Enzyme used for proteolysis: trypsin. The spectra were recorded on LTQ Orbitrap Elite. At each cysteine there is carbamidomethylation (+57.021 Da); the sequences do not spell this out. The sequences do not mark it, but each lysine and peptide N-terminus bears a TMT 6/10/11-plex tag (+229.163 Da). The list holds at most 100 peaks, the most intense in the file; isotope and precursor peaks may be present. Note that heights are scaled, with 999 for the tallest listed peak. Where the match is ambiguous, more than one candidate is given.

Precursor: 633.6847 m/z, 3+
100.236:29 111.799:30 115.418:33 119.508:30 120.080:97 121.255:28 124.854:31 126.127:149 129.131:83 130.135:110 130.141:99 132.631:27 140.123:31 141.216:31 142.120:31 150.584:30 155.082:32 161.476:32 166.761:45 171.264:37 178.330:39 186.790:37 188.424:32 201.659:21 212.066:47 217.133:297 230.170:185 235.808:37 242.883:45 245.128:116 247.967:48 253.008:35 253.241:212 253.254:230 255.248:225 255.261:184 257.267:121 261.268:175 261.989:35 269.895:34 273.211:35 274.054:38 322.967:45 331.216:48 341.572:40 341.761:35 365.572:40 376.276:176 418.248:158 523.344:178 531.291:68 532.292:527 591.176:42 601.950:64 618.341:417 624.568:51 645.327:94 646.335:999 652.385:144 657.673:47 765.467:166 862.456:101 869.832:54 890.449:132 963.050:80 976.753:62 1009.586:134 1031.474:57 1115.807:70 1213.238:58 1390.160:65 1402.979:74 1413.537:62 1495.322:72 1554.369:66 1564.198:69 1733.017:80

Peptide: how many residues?
Residue count: 12.

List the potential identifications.
1. TSNNPFPFLEFK (confident, 99%)

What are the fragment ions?
imm. F (120.080) | tag reporter (126.127) | tag reporter (129.131) | tag reporter (130.135) | tag reporter (130.141) | whole tag (230.170) | b1 (331.216) | y1 (376.276) | b2 (418.248) | y2 (523.344) | b3 (532.292) | a4 (618.341) | b4 (646.335) | y3 (652.385) | y4 (765.467) | a6 (862.456) | b6 (890.449) | y6 (1009.586)

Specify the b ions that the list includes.
b1, b2, b3, b4 and b6.

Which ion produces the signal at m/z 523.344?
For m/z 523.344, the assignment is y2: the last 2 residues (FK), charge 1+.

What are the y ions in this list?
y1, y2, y3, y4 and y6.

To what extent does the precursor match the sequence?
The error is -1.1 ppm, given a calculated m/z of 633.6854.